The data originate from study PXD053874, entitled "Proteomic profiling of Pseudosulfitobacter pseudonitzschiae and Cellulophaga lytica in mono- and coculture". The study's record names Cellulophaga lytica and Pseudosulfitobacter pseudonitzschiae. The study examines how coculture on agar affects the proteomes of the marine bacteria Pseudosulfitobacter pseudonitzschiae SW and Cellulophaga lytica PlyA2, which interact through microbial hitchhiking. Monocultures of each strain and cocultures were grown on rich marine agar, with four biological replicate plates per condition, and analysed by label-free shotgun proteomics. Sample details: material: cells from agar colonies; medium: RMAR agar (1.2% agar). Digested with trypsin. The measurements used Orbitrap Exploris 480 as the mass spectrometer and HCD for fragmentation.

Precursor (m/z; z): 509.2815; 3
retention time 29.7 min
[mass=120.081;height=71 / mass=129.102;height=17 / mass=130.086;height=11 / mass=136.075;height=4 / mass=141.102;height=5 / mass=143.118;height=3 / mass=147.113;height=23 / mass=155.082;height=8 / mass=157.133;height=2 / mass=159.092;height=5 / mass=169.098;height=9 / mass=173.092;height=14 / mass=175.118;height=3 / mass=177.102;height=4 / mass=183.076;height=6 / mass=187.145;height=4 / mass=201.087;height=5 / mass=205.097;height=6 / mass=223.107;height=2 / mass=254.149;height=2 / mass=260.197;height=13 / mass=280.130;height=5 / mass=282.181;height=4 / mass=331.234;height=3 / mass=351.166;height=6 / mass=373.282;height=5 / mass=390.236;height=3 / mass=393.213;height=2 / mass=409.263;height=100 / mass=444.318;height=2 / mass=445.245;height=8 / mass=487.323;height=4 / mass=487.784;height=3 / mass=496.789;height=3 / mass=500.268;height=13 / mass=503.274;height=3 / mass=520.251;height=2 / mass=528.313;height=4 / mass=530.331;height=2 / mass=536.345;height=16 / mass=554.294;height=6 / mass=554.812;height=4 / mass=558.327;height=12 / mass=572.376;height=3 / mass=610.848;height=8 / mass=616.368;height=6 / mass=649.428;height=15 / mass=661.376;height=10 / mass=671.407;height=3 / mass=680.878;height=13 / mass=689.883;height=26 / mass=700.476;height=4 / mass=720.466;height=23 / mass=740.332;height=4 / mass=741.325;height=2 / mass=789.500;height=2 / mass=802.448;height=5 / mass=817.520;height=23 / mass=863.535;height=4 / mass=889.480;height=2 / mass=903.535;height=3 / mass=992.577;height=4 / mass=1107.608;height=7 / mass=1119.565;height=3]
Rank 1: FGTLDEYKQLAIK - 99%
PTMs: none
Calculated mass: 1524.8188 Da
Intensity explained: 40%
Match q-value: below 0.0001
Protein: Alpha amylase catalytic region (Celly_2424, F0RHH5)
Position in protein: 229-241
Species: Cellulophaga lytica
Precursor neutral mass: 1524.823 Da
Fragment assignments: imm F (120.081), y1-18 (129.102), y1-17 (130.086), imm Y (136.075), y1 (147.113), a2 (177.102), b2 (205.097), y2 (260.197), y3 (331.234), y4 (444.318), y8-18^2+ (487.784), y8^2+ (496.789), parent-18^3+ (503.274), y5 (572.376), y10^2+ (610.848), y11^2+ (661.376), y12-18^2+ (680.878), y12^2+ (689.883), y6 (700.476), y7 (863.535), y8 (992.577), y9 (1107.608)
Probable co-eluting peptide: EAPAIYIIK, 2+, precursor 509.30. Ions: b2 (201.087), y3 (373.282), y4 (536.345), y5 (649.428), y6 (720.466), y7 (817.520)